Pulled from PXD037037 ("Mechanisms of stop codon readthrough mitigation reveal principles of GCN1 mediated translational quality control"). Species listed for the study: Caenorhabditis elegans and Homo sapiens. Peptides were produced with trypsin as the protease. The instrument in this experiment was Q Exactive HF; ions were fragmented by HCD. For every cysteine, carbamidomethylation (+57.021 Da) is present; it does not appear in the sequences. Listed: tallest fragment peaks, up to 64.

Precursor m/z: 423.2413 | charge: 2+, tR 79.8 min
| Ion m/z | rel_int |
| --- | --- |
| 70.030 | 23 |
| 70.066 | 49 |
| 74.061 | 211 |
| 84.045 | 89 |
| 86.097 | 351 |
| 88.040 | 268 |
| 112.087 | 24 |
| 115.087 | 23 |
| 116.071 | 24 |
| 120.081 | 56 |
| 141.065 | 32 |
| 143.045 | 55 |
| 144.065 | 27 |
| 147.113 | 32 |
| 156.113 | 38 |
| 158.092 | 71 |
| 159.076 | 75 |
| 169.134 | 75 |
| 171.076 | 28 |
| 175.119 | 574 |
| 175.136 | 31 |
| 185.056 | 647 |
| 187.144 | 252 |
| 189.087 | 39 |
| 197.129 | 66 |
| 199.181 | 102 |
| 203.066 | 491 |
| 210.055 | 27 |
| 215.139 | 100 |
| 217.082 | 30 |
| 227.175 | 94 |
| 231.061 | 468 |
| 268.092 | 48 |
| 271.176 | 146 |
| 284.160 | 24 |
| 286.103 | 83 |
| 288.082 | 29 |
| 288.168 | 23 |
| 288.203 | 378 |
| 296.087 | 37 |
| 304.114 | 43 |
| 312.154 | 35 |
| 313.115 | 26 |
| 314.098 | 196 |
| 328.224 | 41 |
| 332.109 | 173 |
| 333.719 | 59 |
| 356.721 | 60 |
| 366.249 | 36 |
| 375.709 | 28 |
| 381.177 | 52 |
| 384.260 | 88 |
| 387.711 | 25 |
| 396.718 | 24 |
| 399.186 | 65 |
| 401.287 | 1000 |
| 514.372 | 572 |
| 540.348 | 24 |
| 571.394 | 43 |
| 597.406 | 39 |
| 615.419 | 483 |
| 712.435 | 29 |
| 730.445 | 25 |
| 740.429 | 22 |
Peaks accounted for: 401.287 [y3] | 175.119 [y1] | 514.372 [y4] | 203.066 [a2] | 615.419 [y5] | 231.061 [b2] | 288.203 [y2] | 86.097 [imm L/I] | 88.040 [a1] | 187.144 [internal TL-CO] | 74.061 [imm T] | 314.098 [b3-H2O] | 332.109 [b3] | 271.176 [y2-NH3] | 199.181 [internal LL-CO] | 215.139 [internal TL] | 227.175 [internal LL] | 384.260 [y3-NH3] | 158.092 [y1-NH3] | 197.129 [internal TL-H2O] | 356.721 [y6-H2O++] | 304.114 [a3] | 328.224 [internal TLL] | 597.406 [y5-H2O] | 189.087 [internal DT-CO] | 217.082 [internal DT] | 712.435 [y6-H2O] | 730.445 [y6] | 112.087 [imm R-NH3]
Proposed sequence: DDTLLLR
Est. probability: 0.99
Alternative assignments: none
Precursor mass error: +3.1 ppm | Share of listed intensity explained: 76% | Bonds covered: 6 of 6 | Precursor neutral mass: 844.468 Da